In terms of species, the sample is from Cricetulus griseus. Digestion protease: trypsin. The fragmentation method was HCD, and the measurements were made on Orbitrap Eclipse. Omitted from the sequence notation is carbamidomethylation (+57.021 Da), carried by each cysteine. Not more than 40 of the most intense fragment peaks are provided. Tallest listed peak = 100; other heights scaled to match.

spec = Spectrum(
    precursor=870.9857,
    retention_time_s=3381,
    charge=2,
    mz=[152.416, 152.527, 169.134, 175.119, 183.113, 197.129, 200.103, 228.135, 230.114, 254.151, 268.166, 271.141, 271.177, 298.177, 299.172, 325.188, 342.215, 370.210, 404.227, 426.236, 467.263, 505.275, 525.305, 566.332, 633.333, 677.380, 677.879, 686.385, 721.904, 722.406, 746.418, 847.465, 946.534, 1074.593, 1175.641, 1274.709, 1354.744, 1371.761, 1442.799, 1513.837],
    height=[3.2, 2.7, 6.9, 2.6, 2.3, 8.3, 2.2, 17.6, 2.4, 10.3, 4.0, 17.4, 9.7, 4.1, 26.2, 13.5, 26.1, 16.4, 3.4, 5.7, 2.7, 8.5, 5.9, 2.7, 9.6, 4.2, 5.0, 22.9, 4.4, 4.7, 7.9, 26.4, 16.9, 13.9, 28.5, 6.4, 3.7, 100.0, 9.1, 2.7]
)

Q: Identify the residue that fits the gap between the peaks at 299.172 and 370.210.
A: Gap: 71.038 | Match: alanine (A) | Residue mass: 71.037

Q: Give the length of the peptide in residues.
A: A total of 17 residues.

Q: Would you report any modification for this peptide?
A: No modification to report.

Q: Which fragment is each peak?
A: 175.119 is y1, 404.227 is y3, 505.275 is y4, 633.333 is y5, 746.418 is y6, 847.465 is y7, 946.534 is y8, 1074.593 is y9, 1175.641 is y10, 1274.709 is y11, 1371.761 is y12, 686.385 is y12 2+, 1442.799 is y13, 721.904 is y13 2+, 1513.837 is y14, 228.135 is b3, 299.172 is b4, 370.210 is b5, 467.263 is b6, 566.332 is b7, 1354.744 is y12-NH3, 677.380 is y12-H2O 2+, 677.879 is y12-NH3 2+, 271.177 is a4, 342.215 is a5, 169.134 is internal PV-CO, 197.129 is internal PV, 230.114 is internal TQ, 268.166 is internal APV, 298.177 is internal PVT, 426.236 is internal PVTQ, 525.305 is internal PVTQV, 722.406 is y13 2+ isotope

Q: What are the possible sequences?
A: AGVAAPVTQVTLQTTQR 99%

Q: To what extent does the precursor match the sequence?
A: Theoretical m/z 870.9838; mass error +2.2 ppm.